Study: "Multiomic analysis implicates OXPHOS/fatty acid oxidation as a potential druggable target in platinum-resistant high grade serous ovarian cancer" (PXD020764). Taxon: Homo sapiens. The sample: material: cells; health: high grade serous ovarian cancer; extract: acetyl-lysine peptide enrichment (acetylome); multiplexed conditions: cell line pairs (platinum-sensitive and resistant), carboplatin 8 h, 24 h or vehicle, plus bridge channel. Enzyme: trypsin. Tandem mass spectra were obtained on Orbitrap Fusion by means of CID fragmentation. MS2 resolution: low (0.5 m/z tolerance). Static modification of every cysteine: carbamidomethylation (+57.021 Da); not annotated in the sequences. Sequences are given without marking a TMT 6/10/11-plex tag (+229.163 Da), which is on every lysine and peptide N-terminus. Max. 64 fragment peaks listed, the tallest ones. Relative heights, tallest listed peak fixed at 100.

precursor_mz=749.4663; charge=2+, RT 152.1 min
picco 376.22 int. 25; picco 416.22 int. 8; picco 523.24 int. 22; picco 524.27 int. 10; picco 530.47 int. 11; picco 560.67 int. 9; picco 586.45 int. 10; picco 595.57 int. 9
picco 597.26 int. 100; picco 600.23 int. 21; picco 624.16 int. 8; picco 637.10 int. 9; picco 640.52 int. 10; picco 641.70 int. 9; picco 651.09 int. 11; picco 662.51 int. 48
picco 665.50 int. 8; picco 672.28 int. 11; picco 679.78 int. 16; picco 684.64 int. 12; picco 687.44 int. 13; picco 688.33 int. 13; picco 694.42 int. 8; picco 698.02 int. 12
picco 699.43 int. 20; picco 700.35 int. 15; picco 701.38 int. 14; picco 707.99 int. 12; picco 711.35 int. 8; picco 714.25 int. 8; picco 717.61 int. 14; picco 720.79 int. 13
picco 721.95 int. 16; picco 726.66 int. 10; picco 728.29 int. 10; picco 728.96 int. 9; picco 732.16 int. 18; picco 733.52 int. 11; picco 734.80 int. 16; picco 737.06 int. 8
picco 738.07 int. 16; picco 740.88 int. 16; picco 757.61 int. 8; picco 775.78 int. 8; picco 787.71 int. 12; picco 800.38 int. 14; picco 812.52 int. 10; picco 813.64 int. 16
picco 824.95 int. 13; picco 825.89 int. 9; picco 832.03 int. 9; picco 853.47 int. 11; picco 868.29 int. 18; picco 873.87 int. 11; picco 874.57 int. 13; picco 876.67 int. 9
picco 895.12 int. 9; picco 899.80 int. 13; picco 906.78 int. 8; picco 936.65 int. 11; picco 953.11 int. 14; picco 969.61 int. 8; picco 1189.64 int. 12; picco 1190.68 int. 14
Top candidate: WLAVLYFK
Match confidence: very likely, 90%
Theoretical neutral mass: 1496.9161 Da; Share of listed intensity explained: 14%; Cleavages seen: 7 of 7; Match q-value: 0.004; Protein match: Importin-11 (IPO11, Q9UI26); Species: Homo sapiens; Observed mass: 1496.918 Da; Order not fixed by the main ion series: none
Ions assigned:
376.22,y1+
523.24,y2+
969.61,y6+
416.22,b1+
600.23,b3+
699.43,b4+
812.52,b5+
524.27,y2+ M+1